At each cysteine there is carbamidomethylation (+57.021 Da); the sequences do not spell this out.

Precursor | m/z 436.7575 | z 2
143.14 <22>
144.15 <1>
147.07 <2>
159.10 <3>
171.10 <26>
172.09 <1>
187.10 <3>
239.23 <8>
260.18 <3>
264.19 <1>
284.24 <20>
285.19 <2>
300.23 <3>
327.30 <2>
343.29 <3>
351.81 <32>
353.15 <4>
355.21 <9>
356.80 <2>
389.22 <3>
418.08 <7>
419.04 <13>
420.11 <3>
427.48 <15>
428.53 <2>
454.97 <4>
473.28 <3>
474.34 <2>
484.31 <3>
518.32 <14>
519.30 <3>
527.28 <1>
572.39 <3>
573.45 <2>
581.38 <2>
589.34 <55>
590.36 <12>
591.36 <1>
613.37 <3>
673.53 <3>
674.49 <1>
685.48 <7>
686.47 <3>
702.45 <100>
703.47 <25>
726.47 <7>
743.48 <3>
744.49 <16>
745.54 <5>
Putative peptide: [Acetyl]-KELAELK
Probability: 0.80
Lower-ranked matches: something else, probability 0.20
Peak identities: y1 147.07, y2 260.18, y3 389.22, y6 702.45, y6 2+ 351.81, b1 171.10, b2 300.23, b4 484.31, b5 613.37, b6 726.47, y6-NH3 685.48, a1 143.14, parent-H2O 2+ 427.48, y6-NH3 isotope 686.47, y6 isotope 703.47

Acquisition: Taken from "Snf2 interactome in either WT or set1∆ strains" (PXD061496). Species of origin: Saccharomyces cerevisiae. The sample: material: Snf2-GFP affinity purification; extract: GFP nanobody pull-down, in-gel trypsin digest. The proteins underwent trypsin digestion. Tandem mass spectra were obtained on Orbitrap Fusion. Expect fragment mass errors of up to 0.5 m/z.